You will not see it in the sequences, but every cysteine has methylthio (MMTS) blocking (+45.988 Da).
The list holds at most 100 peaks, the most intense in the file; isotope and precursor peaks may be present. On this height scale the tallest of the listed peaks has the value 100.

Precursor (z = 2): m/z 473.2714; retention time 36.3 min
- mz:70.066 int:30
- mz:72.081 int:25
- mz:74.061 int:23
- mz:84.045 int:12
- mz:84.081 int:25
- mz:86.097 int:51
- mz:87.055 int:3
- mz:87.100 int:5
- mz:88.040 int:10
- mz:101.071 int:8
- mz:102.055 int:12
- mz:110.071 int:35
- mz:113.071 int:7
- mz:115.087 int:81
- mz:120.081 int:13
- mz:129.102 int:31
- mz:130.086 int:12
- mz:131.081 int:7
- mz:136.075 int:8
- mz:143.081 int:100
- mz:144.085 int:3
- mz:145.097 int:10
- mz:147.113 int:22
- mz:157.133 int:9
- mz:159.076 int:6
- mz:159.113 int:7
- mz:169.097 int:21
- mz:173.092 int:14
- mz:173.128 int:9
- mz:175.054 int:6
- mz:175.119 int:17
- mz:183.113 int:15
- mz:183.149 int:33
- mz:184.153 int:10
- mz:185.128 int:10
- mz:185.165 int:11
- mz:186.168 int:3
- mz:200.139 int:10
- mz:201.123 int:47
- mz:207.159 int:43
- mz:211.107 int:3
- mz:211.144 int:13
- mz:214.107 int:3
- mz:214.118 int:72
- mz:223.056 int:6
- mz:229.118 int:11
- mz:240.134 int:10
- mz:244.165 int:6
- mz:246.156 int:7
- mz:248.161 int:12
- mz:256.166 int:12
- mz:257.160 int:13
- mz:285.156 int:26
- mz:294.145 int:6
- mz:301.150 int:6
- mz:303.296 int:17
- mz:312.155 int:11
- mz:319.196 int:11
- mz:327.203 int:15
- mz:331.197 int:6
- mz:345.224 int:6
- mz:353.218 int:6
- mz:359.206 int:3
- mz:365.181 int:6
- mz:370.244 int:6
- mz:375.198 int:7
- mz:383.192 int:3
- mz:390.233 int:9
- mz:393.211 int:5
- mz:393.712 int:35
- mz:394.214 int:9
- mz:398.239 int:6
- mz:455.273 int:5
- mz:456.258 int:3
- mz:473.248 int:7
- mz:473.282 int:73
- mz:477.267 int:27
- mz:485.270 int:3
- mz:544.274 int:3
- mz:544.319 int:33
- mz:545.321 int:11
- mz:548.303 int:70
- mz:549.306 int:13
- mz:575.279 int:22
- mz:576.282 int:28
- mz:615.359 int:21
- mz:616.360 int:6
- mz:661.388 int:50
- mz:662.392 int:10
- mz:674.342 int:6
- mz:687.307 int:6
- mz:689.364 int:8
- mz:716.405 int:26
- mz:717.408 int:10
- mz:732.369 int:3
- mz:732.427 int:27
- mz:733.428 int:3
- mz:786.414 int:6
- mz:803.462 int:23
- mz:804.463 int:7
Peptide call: AAAALASAATK
Confidence: 99%
Also possible: none
Mods: none
Explained intensity: 46%
Bond coverage: 9 of 10
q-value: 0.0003
Protein match: SWI/SNF complex subunit SMARCC1 (Smarcc1, P97496)
Organism: Mus musculus
Residues the ladder does not order: none
Interpreted peaks: 147.113 is y1 | 248.161 is y2 | 319.196 is y3 | 390.233 is y4 | 477.267 is y5 | 548.303 is y6 | 661.388 is y7 | 331.197 is y7++ | 732.427 is y8 | 803.462 is y9 | 143.081 is b2 | 214.118 is b3 | 285.156 is b4 | 398.239 is b5 | 129.102 is y1-H2O | 130.086 is y1-NH3 | 115.087 is a2 | 257.160 is a4 | 370.244 is a5 | 256.166 is internal AAL | 301.150 is internal ASAA | 327.203 is internal AAAL | 74.061 is immonium T | 84.081 is immonium K-NH3 | 86.097 is immonium L/I | 87.100 is immonium L/I isotope | 144.085 is b2 isotope | 549.306 is y6 isotope | 662.392 is y7 isotope | 733.428 is y8 isotope | 804.463 is y9 isotope

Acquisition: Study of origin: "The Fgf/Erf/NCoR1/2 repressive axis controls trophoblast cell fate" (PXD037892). The biological source of the sample is Mus musculus. Peptides were produced with trypsin as the protease. Tandem mass spectra were obtained by HCD.